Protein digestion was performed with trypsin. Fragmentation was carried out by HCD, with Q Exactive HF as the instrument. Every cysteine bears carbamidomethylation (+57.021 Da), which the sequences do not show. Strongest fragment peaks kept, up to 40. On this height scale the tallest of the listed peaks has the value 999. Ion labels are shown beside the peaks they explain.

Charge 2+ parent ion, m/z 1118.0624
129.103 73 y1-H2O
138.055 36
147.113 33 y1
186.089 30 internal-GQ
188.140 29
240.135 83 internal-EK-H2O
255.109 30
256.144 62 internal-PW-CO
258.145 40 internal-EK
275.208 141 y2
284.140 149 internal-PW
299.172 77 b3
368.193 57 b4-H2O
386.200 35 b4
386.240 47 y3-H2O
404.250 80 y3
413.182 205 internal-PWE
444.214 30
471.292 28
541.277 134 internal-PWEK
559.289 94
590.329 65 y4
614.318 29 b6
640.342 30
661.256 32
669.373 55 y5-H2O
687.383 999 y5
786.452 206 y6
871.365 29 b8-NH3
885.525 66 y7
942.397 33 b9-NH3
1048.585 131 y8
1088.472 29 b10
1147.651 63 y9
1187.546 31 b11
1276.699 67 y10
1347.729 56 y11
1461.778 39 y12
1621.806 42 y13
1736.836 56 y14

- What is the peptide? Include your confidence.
  LGQSLDCNAEVYVVPWEKK
Estimated confidence: very high, 99%
Could also be: none close

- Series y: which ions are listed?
  y1, y2, y3, y4, y5, y6, y7, y8, y9, y10, y11, y12, y13 and y14.

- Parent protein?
  Kininogen-1 (KNG1, P01042), residues 345 to 363.

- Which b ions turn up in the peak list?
  b3, b4, b6, b10 and b11.